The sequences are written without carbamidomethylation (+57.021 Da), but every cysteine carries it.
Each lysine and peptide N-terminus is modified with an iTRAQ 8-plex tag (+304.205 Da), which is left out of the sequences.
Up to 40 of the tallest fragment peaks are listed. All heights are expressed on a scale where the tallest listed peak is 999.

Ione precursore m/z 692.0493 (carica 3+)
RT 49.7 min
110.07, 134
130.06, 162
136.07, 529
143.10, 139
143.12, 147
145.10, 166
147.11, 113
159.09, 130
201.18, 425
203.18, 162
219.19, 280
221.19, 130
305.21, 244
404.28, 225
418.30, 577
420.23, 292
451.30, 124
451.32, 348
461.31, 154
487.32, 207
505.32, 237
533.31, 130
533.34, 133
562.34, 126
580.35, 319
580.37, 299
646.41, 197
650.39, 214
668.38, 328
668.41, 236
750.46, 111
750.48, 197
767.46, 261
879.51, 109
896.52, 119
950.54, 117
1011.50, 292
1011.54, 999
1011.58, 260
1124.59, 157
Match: ISYVEDIAEGIEK 0.99
Mods: only the fixed ones; Formula: C79[13C]14H152N20[15N]2O30; Theoretical neutral mass: 2073.1455 Da; Precursor error: -9.4 ppm; Explained intensity: 51%; Bonds covered: 10 of 12; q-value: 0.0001
Marked peaks: 136.07 imm Y | 305.21 cleaved tag | 418.30 b1 | 451.32 y1 | 487.32 b2-H2O | 505.32 b2 | 562.34 y2-H2O | 580.35 y2 | 650.39 b3-H2O | 668.38 b3 | 750.46 y4 | 767.46 b4 | 879.51 y5 | 950.54 y6 | 1011.54 b6 | 1124.59 b7

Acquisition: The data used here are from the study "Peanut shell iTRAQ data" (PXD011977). Sampled organism(s): Arachis hypogaea. Conditions of this sample: run type: fraction series; material: shell; extract: high-pH reversed-phase peptide fraction; itraq channels: mixed treatment conditions. Digestion was done with trypsin. The measurements were made on TripleTOF 5600.